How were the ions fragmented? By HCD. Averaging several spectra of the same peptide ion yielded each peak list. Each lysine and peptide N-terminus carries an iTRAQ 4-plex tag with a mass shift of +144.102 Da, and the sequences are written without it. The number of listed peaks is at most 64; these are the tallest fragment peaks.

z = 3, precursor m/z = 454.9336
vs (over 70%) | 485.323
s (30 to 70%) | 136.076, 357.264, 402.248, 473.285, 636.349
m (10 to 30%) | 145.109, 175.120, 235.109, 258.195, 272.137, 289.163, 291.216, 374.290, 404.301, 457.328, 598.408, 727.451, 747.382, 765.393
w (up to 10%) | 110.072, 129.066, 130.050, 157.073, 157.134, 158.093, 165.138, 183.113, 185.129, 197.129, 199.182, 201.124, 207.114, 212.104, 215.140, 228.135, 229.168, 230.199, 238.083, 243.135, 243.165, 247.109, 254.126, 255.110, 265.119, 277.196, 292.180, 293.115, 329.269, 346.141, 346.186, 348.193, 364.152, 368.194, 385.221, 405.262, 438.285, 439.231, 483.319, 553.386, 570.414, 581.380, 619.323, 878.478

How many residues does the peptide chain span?
It contains 10 residues.

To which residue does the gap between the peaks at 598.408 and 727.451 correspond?
Delta = 129.043; match: glutamate (E) (residue mass 129.043).

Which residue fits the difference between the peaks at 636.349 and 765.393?
The distance between the peaks is 129.044, which fits the residue mass of glutamate (E), 129.043.

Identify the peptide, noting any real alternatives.
LVQIEYALNR (confidence 0.99)

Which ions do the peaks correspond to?
mz,ion
175.120,y1 +R
289.163,y2 +N
402.248,y3 +L
473.285,y4 +A
636.349,y5 +Y
765.393,y6 +E
878.478,y7 +I
258.195,b1 +L
357.264,b2 +V
485.323,b3 +Q
598.408,b4 +I
727.451,b5 +E
158.093,y1-NH3
272.137,y2-NH3
385.221,y3-NH3
619.323,y5-NH3
747.382,y6-H2O
581.380,b4-NH3
230.199,a1
329.269,a2
457.328,a3
570.414,a4
157.134,internal AL-CO
185.129,internal AL
207.114,internal YA-CO
215.140,internal IE-CO
228.135,internal VQ
235.109,internal YA
243.135,internal IE
265.119,internal EY-CO
293.115,internal EY
346.141,internal EYA-H2O
348.193,internal YAL
364.152,internal EYA
136.076,immonium Y
145.109,tag ion

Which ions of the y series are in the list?
y1, y2, y3, y4, y5, y6 and y7.

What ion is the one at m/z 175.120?
The signal at m/z 175.120 corresponds to y1, namely the last residue (R), charge 1+.

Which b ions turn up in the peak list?
b1, b2, b3, b4 and b5.